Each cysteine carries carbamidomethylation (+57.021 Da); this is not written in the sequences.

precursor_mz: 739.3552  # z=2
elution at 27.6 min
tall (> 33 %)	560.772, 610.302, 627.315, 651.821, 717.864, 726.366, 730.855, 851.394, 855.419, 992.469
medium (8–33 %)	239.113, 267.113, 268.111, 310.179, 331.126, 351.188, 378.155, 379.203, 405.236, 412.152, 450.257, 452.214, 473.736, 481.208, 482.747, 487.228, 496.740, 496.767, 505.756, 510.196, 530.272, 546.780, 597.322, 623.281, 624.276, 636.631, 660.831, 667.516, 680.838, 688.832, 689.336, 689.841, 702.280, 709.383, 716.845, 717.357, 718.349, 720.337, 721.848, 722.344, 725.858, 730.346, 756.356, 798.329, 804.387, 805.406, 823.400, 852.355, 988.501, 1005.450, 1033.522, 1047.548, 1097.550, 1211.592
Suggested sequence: HENEIVEPGYYK
Match confidence: confident, 99%
Modified residues: none | Chemical formula: C67H96N16O22 | Calculated mass: 1476.6885 Da | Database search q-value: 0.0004 | Precursor neutral mass: 1476.696 Da | Order not fixed by the main ion series: H1-E2, P8-G9, Y11-K12
Explained peaks: 627.315 y5+, 855.419 y7+, 851.394 b7+, 722.344 b6+, 756.356 y6+, 623.281 b5+, 730.346 parent-H2O++, 239.113 a2+, 267.113 b2+, 310.179 y2+, 481.208 internal-PGYY, 1211.592 y10+, 1005.450 b9+, 510.196 b4+, 1097.550 y9+, 823.400 a7+

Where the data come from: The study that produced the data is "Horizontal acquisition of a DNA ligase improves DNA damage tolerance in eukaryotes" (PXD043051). Organism(s): Adineta vaga. Conditions of this sample: material: whole animal soluble protein extract. Protease used: trypsin. Note that the instrument was timsTOF Pro.